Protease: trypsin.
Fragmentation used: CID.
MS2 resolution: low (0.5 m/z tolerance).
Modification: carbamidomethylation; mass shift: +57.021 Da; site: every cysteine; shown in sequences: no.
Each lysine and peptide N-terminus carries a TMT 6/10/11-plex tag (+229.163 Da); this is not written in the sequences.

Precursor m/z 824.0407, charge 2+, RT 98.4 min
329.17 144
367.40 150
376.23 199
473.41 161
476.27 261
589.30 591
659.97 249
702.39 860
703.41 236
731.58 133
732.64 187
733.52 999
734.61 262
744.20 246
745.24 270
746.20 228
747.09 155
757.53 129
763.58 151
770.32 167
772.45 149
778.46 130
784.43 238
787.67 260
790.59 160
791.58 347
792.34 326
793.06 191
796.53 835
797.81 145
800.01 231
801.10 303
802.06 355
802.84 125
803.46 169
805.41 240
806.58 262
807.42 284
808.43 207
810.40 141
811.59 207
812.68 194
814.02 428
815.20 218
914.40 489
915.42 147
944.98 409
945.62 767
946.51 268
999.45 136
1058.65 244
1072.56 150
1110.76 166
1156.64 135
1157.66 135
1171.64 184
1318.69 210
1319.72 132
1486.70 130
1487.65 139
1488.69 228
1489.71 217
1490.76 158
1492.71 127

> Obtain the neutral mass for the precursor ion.
1646.067 Da = 2 × (m/z − 1.00728).

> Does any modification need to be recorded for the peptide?
No, there is none to report.

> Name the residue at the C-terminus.
K = lysine.

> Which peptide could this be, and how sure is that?
VFLLPDKK
ID confidence: firm
Competing matches: none close

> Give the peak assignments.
{"y1": 376.23, "y2": 733.52, "y4": 945.62, "y4²⁺": 473.41, "y5": 1058.65, "y6": 1171.64, "y7": 1318.69, "y7²⁺": 659.97, "b1": 329.17, "b2": 476.27, "b3": 589.30, "b4": 702.39, "b6": 914.40, "b4 isotope": 703.41, "y2 isotope": 734.61, "b6 isotope": 915.42, "y4 isotope": 946.51, "y7 isotope": 1319.72}